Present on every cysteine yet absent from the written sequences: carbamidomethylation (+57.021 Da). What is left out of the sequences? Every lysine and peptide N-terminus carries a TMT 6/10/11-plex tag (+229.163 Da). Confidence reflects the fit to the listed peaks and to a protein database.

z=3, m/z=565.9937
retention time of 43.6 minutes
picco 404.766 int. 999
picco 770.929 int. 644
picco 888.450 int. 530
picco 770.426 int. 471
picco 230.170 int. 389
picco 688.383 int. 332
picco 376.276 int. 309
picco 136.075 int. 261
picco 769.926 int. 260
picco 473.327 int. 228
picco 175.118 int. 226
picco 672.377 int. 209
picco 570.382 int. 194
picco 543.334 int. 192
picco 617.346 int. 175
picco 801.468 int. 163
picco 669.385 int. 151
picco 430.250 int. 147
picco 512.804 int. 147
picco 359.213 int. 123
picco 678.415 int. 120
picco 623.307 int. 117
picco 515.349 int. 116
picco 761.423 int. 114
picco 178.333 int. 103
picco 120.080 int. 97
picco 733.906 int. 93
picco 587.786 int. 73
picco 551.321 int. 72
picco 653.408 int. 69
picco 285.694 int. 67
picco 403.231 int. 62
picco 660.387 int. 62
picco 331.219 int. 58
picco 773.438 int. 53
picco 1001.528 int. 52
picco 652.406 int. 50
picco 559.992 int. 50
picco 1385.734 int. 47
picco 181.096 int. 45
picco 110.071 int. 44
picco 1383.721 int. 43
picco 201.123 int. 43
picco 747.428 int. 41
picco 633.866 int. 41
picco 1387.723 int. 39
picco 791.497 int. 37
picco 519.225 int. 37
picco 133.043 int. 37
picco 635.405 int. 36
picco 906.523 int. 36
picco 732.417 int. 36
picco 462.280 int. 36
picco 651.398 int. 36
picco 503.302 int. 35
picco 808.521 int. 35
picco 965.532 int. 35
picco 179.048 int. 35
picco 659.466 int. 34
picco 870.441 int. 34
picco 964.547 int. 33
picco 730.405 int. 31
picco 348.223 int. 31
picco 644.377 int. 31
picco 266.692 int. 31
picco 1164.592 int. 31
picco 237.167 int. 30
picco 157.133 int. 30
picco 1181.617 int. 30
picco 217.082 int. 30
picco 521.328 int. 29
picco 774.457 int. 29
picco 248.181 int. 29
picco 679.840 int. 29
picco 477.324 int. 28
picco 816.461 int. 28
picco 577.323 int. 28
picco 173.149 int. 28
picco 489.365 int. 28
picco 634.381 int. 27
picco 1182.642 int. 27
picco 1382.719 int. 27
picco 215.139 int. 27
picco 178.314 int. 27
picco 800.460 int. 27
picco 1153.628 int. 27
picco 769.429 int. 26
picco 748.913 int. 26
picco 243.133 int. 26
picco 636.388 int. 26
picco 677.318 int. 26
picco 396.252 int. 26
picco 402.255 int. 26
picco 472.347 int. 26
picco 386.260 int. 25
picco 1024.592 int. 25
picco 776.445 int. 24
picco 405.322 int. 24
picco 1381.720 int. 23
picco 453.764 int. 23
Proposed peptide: EALETDLYKR
Confidence: 99%
Modified residues: only the fixed ones; Formula: C70[13C]8H128N16[15N]2O23; Calculated monoisotopic mass: 1694.9609 Da; Precursor mass error: -0.9 ppm; Share of listed intensity explained: 47%; Bonds covered: 9 of 9; Neutral mass: 1694.959 Da; Stretches of unproven order: none
Labelled peaks: 175.118 = y1; 266.692 = y2^2; 348.223 = y3^2; 808.521 = y4; 404.766 = y4^2; 462.280 = y5^2; 1024.592 = y6; 512.804 = y6^2; 1153.628 = y7; 577.323 = y7^2; 633.866 = y8^2; 669.385 = y9^2; 359.213 = b1; 430.250 = b2; 543.334 = b3; 672.377 = b4; 888.450 = b6; 1001.528 = b7; 1164.592 = b8; 761.423 = b9^2; 678.415 = y3-NH3; 791.497 = y4-NH3; 396.252 = y4-NH3^2; 906.523 = y5-NH3; 453.764 = y5-NH3^2; 660.387 = y9-H2O^2; 870.441 = b6-H2O; 331.219 = a1; 402.255 = a2; 644.377 = a4; 559.992 = p-H2O^3; 215.139 = internal LE-CO; 217.082 = internal TD; 243.133 = internal LE; 521.328 = internal YK; 136.075 = Imm-Y; 230.170 = intact tag

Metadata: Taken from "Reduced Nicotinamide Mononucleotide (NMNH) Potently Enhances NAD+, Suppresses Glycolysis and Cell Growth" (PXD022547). Organism: Homo sapiens. Recorded for this sample: material: cultured cells. Cleavage enzyme: trypsin. MS2 spectra: HCD, acquired on Orbitrap Fusion Lumos.